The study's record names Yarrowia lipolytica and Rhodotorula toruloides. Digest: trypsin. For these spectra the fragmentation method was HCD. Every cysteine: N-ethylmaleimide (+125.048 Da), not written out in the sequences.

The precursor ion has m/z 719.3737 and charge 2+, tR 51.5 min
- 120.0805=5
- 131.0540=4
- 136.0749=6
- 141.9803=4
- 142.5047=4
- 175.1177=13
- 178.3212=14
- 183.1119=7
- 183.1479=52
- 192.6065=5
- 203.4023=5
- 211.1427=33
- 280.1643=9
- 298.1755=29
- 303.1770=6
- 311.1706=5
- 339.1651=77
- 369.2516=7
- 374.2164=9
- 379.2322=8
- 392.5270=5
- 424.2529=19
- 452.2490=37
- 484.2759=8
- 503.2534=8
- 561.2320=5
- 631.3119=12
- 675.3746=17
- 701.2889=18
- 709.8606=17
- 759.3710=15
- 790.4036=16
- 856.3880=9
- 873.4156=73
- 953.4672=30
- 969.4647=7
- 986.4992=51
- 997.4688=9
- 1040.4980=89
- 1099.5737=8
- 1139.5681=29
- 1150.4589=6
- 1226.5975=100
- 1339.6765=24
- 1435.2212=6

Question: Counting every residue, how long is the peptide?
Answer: 12 residues long.

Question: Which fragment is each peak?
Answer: y1 (175.1177), y2 (303.1770), y3 (374.2164), y4 (503.2534), y5 (631.3119), y6 (759.3710), y7 (873.4156), y8 (986.4992), y9 (1099.5737), b3 (339.1651), b4 (452.2490), y7-NH3 (856.3880), y8-NH3 (969.4647), b7-NH3 (790.4036), a2 (183.1119), a3 (311.1706), a4 (424.2529)

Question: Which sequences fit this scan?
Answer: [Gln->pyro-Glu]-QVQIINQQEAQR
Confidence: 99%

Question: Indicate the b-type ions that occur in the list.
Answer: b3 and b4.

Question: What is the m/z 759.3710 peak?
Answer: The ion y6 gives the peak at m/z 759.3710; it corresponds to the last 6 residues (QQEAQR), charge 1+.

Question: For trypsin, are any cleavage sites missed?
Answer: No missed sites.